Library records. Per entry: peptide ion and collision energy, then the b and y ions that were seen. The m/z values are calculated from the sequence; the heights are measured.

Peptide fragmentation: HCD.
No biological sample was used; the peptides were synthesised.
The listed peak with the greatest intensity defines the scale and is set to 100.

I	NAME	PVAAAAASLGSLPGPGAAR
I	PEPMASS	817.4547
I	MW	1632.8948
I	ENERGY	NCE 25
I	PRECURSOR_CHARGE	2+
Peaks
> 175.119 3 <y1>
> 197.128 10 <b2>
> 246.156 4 <y2>
> 268.166 19 <b3>
> 317.193 1 <y3>
> 339.203 23 <b4>
> 374.215 1 <y4>
> 410.240 26 <b5>
> 471.267 5 <y5>
> 481.277 31 <b6>
> 528.289 5 <y6>
> 552.314 27 <b7>
> 625.342 100 <y7>
> 639.346 15 <b8>
> 719.394 1 <y17²⁺>
> 738.426 14 <y8>
> 752.430 8 <b9>
> 809.452 9 <b10>
> 825.458 18 <y9>
> 882.479 63 <y10>
> 896.484 7 <b11>
> 995.563 18 <y11>
> 1009.568 8 <b12>
> 1082.595 31 <y12>
> 1153.632 24 <y13>
> 1163.642 1 <b14>
> 1224.670 19 <y14>
> 1295.707 11 <y15>
> 1366.744 5 <y16>
> 1388.753 1 <b17>
> 1437.781 6 <y17>

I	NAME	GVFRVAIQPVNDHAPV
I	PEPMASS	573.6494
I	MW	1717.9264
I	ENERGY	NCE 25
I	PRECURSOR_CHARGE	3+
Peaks
> 118.086 2 <y1>
> 157.097 6 <b2>
> 215.139 20 <y2>
> 286.176 2 <y3>
> 315.690 15 <b6²⁺>
> 326.656 1 <y6²⁺>
> 372.232 17 <b7²⁺>
> 376.190 1 <y7²⁺>
> 423.235 4 <y4>
> 424.717 52 <y8²⁺>
> 436.261 28 <b8²⁺>
> 460.267 4 <b4>
> 484.787 8 <b9²⁺>
> 488.746 2 <y9²⁺>
> 534.322 1 <b10²⁺>
> 538.262 2 <y5>
> 559.335 5 <b5>
> 630.372 45 <b6>
> 652.305 19 <y6>
> 708.391 1 <y13²⁺>
> 717.386 3 <b13²⁺>
> 743.456 56 <b7>
> 751.373 5 <y7>
> 752.905 9 <b14²⁺>
> 781.926 11 <y14²⁺>
> 801.431 1 <b15²⁺>
> 848.426 100 <y8>
> 871.515 38 <b8>
> 976.485 1 <y9>
> 1067.636 1 <b10>
> 1089.569 1 <y10>

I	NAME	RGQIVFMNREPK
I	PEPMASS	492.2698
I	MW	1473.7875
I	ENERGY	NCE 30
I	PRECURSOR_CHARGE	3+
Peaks
> 147.113 22 <y1>
> 244.166 64 <y2>
> 277.674 9 <b5²⁺>
> 342.188 36 <b3>
> 387.700 6 <y6²⁺>
> 455.272 75 <b4>
> 461.234 18 <y7²⁺>
> 510.768 3 <y8²⁺>
> 529.309 5 <y4>
> 551.801 23 <b9²⁺>
> 554.341 47 <b5>
> 616.322 100 <b10²⁺>
> 643.352 27 <y5>
> 664.848 5 <b11²⁺>
> 701.409 18 <b6>
> 774.393 33 <y6>
> 921.461 48 <y7>
> 1020.530 5 <y8>

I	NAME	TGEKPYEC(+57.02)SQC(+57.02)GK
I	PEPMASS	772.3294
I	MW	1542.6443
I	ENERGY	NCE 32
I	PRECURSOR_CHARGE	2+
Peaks
> 147.113 4 <y1>
> 159.076 9 <b2>
> 204.134 9 <y2>
> 288.119 19 <b3>
> 364.165 13 <y3>
> 416.214 7 <b4>
> 564.726 8 <y9²⁺>
> 579.255 7 <y5>
> 628.774 15 <y10²⁺>
> 721.806 5 <y12²⁺>
> 805.373 5 <b7>
> 868.329 10 <y7>
> 1031.392 7 <y8>
> 1128.445 100 <y9>

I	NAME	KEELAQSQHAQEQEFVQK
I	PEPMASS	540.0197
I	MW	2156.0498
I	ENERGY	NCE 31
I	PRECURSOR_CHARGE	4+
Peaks
> 147.113 74 <y1>
> 258.145 87 <b2>
> 275.171 56 <y2>
> 286.158 8 <b5²⁺>
> 374.240 54 <y3>
> 387.187 41 <b3>
> 500.271 100 <b4>
> 521.308 88 <y4>
> 526.262 13 <b9²⁺>
> 561.781 13 <b10²⁺>
> 571.309 80 <b5>
> 622.307 16 <y10²⁺>
> 625.810 81 <b11²⁺>
> 650.351 88 <y5>
> 690.331 84 <b12²⁺>
> 699.367 44 <b6>
> 729.852 33 <y12²⁺>
> 754.360 16 <b13²⁺>
> 778.409 17 <y6>
> 818.882 27 <b14²⁺>
> 892.416 13 <b15²⁺>

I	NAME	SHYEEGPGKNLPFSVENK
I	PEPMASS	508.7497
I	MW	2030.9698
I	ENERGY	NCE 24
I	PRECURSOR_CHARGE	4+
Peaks
> 147.113 5 <y1>
> 225.098 6 <b2>
> 245.137 5 <y4²⁺>
> 261.156 7 <y2>
> 288.653 8 <y5²⁺>
> 323.627 1 <b5²⁺>
> 329.151 33 <b9³⁺>
> 352.138 2 <b6²⁺>
> 388.162 2 <b3>
> 390.198 13 <y3>
> 400.664 1 <b7²⁺>
> 410.714 16 <y7²⁺>
> 437.211 7 <b12³⁺>
> 443.910 8 <y12³⁺>
> 462.917 2 <y13³⁺>
> 467.256 1 <y8²⁺>
> 486.233 1 <b13³⁺>
> 489.267 17 <y4>
> 493.222 7 <b9²⁺>
> 515.244 2 <b14³⁺>
> 517.204 4 <b4>
> 550.244 22 <b10²⁺>
> 576.299 58 <y5>
> 606.786 100 <b11²⁺>
> 616.835 1 <y11²⁺>
> 646.247 4 <b5>
> 655.312 8 <b12²⁺>
> 665.362 5 <y12²⁺>
> 693.872 2 <y13²⁺>
> 703.268 6 <b6>
> 723.367 15 <y6>
> 728.846 10 <b13²⁺>
> 772.362 3 <b14²⁺>
> 800.321 3 <b7>
> 820.420 3 <y7>
> 985.437 1 <b9>

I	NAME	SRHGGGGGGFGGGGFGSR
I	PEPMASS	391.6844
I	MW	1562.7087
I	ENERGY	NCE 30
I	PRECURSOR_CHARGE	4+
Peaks
> 160.090 1 <y3²⁺>
> 175.119 9 <y1>
> 191.103 1 <b3²⁺>
> 219.614 1 <b4²⁺>
> 233.624 14 <y4²⁺>
> 244.140 3 <b2>
> 248.125 1 <b5²⁺>
> 262.151 4 <y2>
> 276.635 2 <b6²⁺>
> 290.646 2 <y6²⁺>
> 290.804 1 <b10³⁺>
> 305.146 6 <b7²⁺>
> 309.811 9 <b11³⁺>
> 319.172 81 <y3>
> 328.818 2 <b12³⁺>
> 333.657 26 <b8²⁺>
> 347.667 1 <y8²⁺>
> 347.825 1 <b13³⁺>
> 362.168 100 <b9²⁺>
> 381.199 2 <b3>
> 421.201 1 <y9²⁺>
> 435.702 23 <b10²⁺>
> 438.221 1 <b4>
> 464.213 27 <b11²⁺>
> 466.241 23 <y4>
> 492.723 13 <b12²⁺>
> 495.242 1 <b5>
> 521.234 9 <b13²⁺>
> 523.262 18 <y5>
> 549.745 5 <b14²⁺>
> 552.264 1 <b6>
> 580.284 14 <y6>
> 609.285 1 <b7>
> 637.305 7 <y7>
> 666.307 2 <b8>
> 694.327 6 <y8>
> 723.328 24 <b9>
> 870.397 1 <b10>
> 927.418 1 <b11>

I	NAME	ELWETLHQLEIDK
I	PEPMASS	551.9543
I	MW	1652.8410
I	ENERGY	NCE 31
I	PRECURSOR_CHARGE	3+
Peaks
> 147.113 41 <y1>
> 243.134 19 <b2>
> 262.140 41 <y2>
> 375.224 25 <y3>
> 441.738 81 <y7²⁺>
> 498.280 33 <y8²⁺>
> 504.266 19 <y4>
> 519.256 2 <b8²⁺>
> 548.803 84 <y9²⁺>
> 613.325 97 <y10²⁺>
> 617.350 26 <y5>
> 706.364 100 <y11²⁺>
> 745.409 32 <y6>
> 754.375 2 <b12²⁺>
> 762.906 2 <y12²⁺>
> 882.468 44 <y7>
> 995.552 9 <y8>
> 1037.505 7 <b8>
> 1096.600 18 <y9>
> 1150.589 5 <b9>
> 1225.642 7 <y10>

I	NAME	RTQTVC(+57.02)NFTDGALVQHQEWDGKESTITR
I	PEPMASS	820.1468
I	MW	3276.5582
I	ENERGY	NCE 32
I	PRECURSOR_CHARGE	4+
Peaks
> 175.119 25 <y1>
> 276.167 7 <y2>
> 293.669 7 <b5²⁺>
> 373.684 6 <b6²⁺>
> 386.215 16 <b3>
> 430.706 7 <b7²⁺>
> 446.248 23 <y8²⁺>
> 487.262 27 <b4>
> 504.240 33 <b8²⁺>
> 529.590 4 <y13³⁺>
> 554.764 18 <b9²⁺>
> 577.330 27 <y5>
> 586.331 97 <b5>
> 596.801 10 <y10²⁺>
> 640.788 20 <b11²⁺>
> 642.994 7 <y16³⁺>
> 661.323 5 <y11²⁺>
> 676.307 7 <b12²⁺>
> 685.680 15 <y18³⁺>
> 706.373 35 <y6>
> 725.352 12 <y12²⁺>
> 732.849 4 <b13²⁺>
> 746.361 37 <b6>
> 757.705 7 <y20³⁺>
> 793.882 42 <y13²⁺>
> 834.468 5 <y7>
> 857.911 26 <y14²⁺>
> 860.404 100 <b7>
> 891.489 45 <y8>
> 907.445 51 <y15²⁺>
> 963.987 34 <y16²⁺>
> 999.506 11 <y17²⁺>
> 1006.516 16 <y9>
> 1007.473 32 <b8>
> 1007.477 32 <y26³⁺>
> 1028.016 54 <y18²⁺>
> 1043.492 13 <b18²⁺>
> 1085.530 71 <y19²⁺>
> 1108.520 9 <b9>
> 1136.054 61 <y20²⁺>
> 1192.596 15 <y10>
> 1194.045 7 <b20²⁺>
> 1209.588 13 <y21²⁺>
> 1223.547 10 <b10>
> 1280.569 6 <b11>
> 1321.638 13 <y11>
> 1351.606 9 <b12>
> 1449.697 11 <y12>
> 1464.690 6 <b13>
> 1586.756 7 <y13>

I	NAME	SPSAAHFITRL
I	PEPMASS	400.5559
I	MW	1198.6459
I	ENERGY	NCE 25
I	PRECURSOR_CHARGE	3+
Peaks
> 132.102 1 <y1>
> 185.092 14 <b2>
> 272.124 1 <b3>
> 276.132 3 <b6²⁺>
> 288.203 1 <y2>
> 325.205 3 <y5²⁺>
> 349.666 1 <b7²⁺>
> 389.251 11 <y3>
> 393.735 16 <y6²⁺>
> 414.198 1 <b5>
> 429.253 10 <y7²⁺>
> 464.772 10 <y8²⁺>
> 502.335 18 <y4>
> 508.288 100 <y9²⁺>
> 551.257 2 <b6>
> 556.814 26 <y10²⁺>
> 649.403 24 <y5>
> 786.462 5 <y6>
> 857.499 2 <y7>
> 928.536 1 <y8>

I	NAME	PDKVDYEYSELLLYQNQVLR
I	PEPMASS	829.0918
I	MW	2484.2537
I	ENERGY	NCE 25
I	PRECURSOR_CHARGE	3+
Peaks
> 175.119 17 <y1>
> 213.087 2 <b2>
> 288.203 15 <y2>
> 341.182 8 <b3>
> 379.219 3 <y6²⁺>
> 387.271 12 <y3>
> 440.250 4 <b4>
> 460.751 18 <y7²⁺>
> 515.330 7 <y4>
> 517.293 12 <y8²⁺>
> 555.277 9 <b5>
> 573.835 3 <y9²⁺>
> 613.764 23 <b10²⁺>
> 629.373 37 <y5>
> 630.377 10 <y10²⁺>
> 670.306 32 <b11²⁺>
> 718.341 15 <b6>
> 726.848 27 <b12²⁺>
> 757.432 51 <y6>
> 783.390 14 <b13²⁺>
> 847.383 12 <b7>
> 920.495 100 <y7>
> 1010.447 7 <b8>
> 1033.579 53 <y8>
> 1050.002 3 <b17²⁺>
> 1146.663 17 <y9>
> 1226.521 10 <b10>
> 1339.605 13 <b11>
> 1452.689 14 <b12>
> 1565.773 5 <b13>

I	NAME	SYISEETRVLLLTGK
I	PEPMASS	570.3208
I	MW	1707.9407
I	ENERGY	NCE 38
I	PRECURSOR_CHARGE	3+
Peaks
> 147.113 54 <y1>
> 204.134 100 <y2>
> 251.103 85 <b2>
> 305.182 95 <y3>
> 418.266 26 <y4>
> 500.829 12 <y9²⁺>
> 531.350 14 <y5>
> 565.351 8 <y10²⁺>
> 629.872 10 <y11²⁺>
> 673.388 68 <y12²⁺>
> 729.930 38 <y13²⁺>
> 1000.651 8 <y9>
> 1129.694 5 <y10>
> 1258.737 3 <y11>
> 1345.769 10 <y12>

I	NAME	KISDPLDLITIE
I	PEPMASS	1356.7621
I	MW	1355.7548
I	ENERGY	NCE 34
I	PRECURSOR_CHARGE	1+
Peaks
> 242.186 5 <b2>
> 261.145 2 <y2>
> 329.218 8 <b3>
> 362.192 2 <y3>
> 444.245 74 <b4>
> 475.276 2 <y4>
> 541.298 3 <b5>
> 588.360 1 <y5>
> 654.382 36 <b6>
> 769.409 89 <b7>
> 882.493 82 <b8>
> 913.524 21 <y8>
> 995.577 100 <b9>
> 1096.625 41 <b10>
> 1209.709 33 <b11>

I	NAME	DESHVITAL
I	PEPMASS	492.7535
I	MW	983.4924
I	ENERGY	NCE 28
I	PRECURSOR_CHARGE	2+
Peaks
> 132.102 100 <y1>
> 203.139 49 <y2>
> 245.077 6 <b2>
> 284.622 1 <b5²⁺>
> 304.187 8 <y3>
> 341.164 1 <b6²⁺>
> 391.688 5 <b7²⁺>
> 417.271 1 <y4>
> 427.206 3 <b8²⁺>
> 469.168 36 <b4>
> 568.236 74 <b5>
> 681.320 51 <b6>
> 740.430 2 <y7>
> 782.368 40 <b7>
> 853.405 35 <b8>